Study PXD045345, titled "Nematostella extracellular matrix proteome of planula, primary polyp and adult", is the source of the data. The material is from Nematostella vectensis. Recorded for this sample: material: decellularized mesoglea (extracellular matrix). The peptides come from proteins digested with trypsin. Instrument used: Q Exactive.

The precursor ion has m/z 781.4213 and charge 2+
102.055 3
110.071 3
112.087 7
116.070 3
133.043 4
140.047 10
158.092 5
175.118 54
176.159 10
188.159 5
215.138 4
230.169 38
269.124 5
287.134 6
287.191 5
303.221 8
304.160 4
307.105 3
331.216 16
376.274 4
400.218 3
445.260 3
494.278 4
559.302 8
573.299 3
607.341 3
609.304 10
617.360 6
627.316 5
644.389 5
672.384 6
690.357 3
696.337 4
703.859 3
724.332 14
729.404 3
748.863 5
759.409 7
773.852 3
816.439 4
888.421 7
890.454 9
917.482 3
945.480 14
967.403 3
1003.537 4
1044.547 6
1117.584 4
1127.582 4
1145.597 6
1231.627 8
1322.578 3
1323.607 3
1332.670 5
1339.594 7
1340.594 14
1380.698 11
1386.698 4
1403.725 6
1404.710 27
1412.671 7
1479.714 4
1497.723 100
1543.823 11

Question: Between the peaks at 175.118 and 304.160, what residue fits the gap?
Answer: Subtraction gives 129.042, which matches the residue mass of glutamate (E) (129.043).

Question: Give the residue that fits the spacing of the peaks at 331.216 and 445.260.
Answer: Gap: 114.044 | Match: asparagine (N) | Residue mass: 114.043

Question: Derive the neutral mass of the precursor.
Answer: 1560.828 Da [(m/z − 1.00728) × 2].

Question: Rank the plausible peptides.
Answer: [TMT6plex]-TNNLGSEVTIER (0.99)

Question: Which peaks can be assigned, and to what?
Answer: 102.055 -> immonium E, 112.087 -> immonium R-17, 158.092 -> y1-17, 175.118 -> y1, 230.169 -> cleaved tag, 287.134 -> y2-17, 303.221 -> a1, 304.160 -> y2, 331.216 -> b1, 400.218 -> y3-17, 445.260 -> b2, 559.302 -> b3, 617.360 -> y5, 644.389 -> a4, 672.384 -> b4, 729.404 -> b5, 816.439 -> b6, 890.454 -> y8, 917.482 -> a7, 945.480 -> b7, 1003.537 -> y9, 1044.547 -> b8, 1117.584 -> y10, 1127.582 -> b9-18, 1145.597 -> b9, 1231.627 -> y11

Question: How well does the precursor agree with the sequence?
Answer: Theoretical m/z 781.4228; mass error -1.9 ppm.

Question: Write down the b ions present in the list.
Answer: b1, b2, b3, b4, b5, b6, b7, b8 and b9.

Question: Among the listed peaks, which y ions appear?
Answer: y1, y2, y5, y8, y9, y10 and y11.

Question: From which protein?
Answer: Large ribosomal subunit protein eL22 (NEMVEDRAFT_v1g124889, A7SNH4), residues 41 to 52.